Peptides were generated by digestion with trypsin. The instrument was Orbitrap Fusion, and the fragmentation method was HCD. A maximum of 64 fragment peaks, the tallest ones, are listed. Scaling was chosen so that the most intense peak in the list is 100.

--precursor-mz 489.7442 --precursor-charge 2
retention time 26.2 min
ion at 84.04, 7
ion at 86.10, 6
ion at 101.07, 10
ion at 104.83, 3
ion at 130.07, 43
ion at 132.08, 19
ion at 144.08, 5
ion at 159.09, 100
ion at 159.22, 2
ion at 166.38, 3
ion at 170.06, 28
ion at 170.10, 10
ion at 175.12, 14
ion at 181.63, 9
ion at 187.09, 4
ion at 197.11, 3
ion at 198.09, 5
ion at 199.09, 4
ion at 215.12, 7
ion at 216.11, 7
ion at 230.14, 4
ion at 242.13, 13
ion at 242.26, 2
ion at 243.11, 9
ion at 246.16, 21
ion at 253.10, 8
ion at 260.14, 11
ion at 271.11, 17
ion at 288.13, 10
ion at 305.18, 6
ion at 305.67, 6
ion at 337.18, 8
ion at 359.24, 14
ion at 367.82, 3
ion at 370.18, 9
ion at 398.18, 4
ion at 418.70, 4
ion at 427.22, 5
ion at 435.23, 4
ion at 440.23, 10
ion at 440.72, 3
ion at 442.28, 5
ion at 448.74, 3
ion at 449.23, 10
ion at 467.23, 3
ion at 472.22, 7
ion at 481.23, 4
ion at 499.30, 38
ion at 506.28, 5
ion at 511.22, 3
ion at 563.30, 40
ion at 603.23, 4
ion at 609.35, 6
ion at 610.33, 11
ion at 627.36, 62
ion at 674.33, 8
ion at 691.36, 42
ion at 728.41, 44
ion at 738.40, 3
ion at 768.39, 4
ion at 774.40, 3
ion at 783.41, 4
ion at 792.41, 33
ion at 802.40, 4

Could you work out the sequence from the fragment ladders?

Given a precursor m/z of 489.7442 and a charge of 2+, the neutral mass equals 977.474 Da.

y series read C-terminus first; origin at water plus a proton (19.018):
y1 175.12: +156.10 = R
y2 246.16: +71.04 = A
y3 359.24: +113.08 = L/I
y4 506.28: +147.04 = M(+15.99)
y5 563.30: +57.02 = G
y6 691.36: +128.06 = Q
y7 792.41: +101.05 = T
MH+ minus the last y ion: 186.07 = W

Calculated mass 977.475 Da; matched peptide WTQGM[+15.9949]IAR. These steps cannot tell L from I.

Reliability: confident, 99%
Marked peaks: 159.09 (imm W); 627.36 (y6-CH4SO); 728.41 (y7-CH4SO); 691.36 (y6); 563.30 (y5); 499.30 (y5-CH4SO); 792.41 (y7); 246.16 (y2); 175.12 (y1); 359.24 (y3); 260.14 (a2); 288.13 (b2); 101.07 (imm Q); 674.33 (y6-NH3); 84.04 (imm Q-NH3); 86.10 (imm L/I); 506.28 (y4); 442.28 (y4-CH4SO); 481.23 (precursor-NH3++); 398.18 (b3-H2O); 603.23 (b5-NH3); 774.40 (y7-H2O)